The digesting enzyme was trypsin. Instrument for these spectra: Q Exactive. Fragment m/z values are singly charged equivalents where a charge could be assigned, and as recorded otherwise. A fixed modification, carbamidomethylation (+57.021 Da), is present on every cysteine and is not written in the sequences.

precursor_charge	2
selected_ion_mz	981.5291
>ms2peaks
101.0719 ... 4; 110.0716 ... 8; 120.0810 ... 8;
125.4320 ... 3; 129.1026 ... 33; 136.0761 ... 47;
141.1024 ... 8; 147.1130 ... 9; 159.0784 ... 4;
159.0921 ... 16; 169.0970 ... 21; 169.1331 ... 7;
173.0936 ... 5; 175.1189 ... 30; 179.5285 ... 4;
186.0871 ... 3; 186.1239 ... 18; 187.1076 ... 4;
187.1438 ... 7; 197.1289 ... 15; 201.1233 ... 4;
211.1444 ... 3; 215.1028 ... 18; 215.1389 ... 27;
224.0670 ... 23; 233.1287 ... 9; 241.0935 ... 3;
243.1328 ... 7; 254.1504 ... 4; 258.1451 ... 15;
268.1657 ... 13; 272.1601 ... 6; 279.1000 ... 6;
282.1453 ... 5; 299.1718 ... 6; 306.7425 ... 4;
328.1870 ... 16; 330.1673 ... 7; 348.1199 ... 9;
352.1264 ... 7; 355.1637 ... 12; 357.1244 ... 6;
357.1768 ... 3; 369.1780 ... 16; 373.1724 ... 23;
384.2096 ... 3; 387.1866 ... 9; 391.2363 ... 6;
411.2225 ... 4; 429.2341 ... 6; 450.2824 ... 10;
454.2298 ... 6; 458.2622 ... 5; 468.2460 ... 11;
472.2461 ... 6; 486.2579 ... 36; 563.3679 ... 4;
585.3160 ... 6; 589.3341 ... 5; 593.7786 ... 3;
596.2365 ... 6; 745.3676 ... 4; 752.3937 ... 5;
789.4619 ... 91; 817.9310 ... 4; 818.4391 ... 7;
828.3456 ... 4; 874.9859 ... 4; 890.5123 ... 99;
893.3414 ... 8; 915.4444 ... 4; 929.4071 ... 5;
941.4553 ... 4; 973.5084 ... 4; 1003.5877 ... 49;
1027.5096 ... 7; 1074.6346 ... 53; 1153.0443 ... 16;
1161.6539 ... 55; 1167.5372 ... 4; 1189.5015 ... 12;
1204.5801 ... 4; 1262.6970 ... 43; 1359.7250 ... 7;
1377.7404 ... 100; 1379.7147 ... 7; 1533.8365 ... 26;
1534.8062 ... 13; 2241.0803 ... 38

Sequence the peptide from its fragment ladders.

Given a precursor m/z of 981.5291 and a charge of 2+, the neutral mass equals 1961.044 Da.

y series read C-terminus first; origin at water plus a proton (19.018):
y1 175.1189: +156.1011 = R
y3 450.2824: +275.1635 = a gap consistent with F + K
y4 563.3679: +113.0855 = L/I
y6 789.4619: +226.0940 = a gap consistent with E + P
y7 890.5123: +101.0504 = T
y8 1003.5877: +113.0754 = L/I
y9 1074.6346: +71.0469 = A
y10 1161.6539: +87.0193 = S
y11 1262.6970: +101.0431 = T
y12 1377.7404: +115.0434 = D
y 1533.8365: +156.0961 = a gap consistent with R, or G + V
Step from the final y ion to the whole peptide (MH+): 428.21 = a gap, not read here

The b-ion series, read from the N-terminus, with a start of 1.007 (one proton):
b2 215.1028: +214.0955 = a gap consistent with D + V
b3 328.1870: +113.0842 = L/I
b4 429.2341: +101.0471 = T
b5 486.2579: +57.0238 = G
b6 585.3160: +99.0581 = V

From these steps alone: <gap 214.0955>LTGVDTSALT<gap 226.0940>L<gap 275.1635>R. I and L are not distinguished.

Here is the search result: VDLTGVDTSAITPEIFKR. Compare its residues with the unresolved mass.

The gap of 214.0955 is VD, calculated 214.095.
The gap of 226.0940 is PE, calculated 226.095.
The gap of 275.1635 is FK, calculated 275.163.
Peptide mass: 1961.047 Da (calculated).

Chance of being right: 99%
Identified fragments:
175.1189: y1
450.2824: y3
563.3679: y4
789.4619: y6
890.5123: y7
1003.5877: y8
1074.6346: y9
1161.6539: y10
1262.6970: y11
1377.7404: y12
1533.8365: y14
817.9310: y15++
215.1028: b2
328.1870: b3
429.2341: b4
486.2579: b5
585.3160: b6
1359.7250: y12-H2O
411.2225: b4-H2O
468.2460: b5-H2O
941.4553: b10-H2O
187.1076: a2
458.2622: a5
187.1438: internal-LT-CO
197.1289: internal-LT-H2O
215.1389: internal-LT
243.1328: internal-EI
254.1504: internal-LTG-H2O
258.1451: internal-TGV
272.1601: internal-LTG
330.1673: internal-DLT
373.1724: internal-TGVD
387.1866: internal-DLTG
120.0810: imm(F)
818.4391: y15++ iso1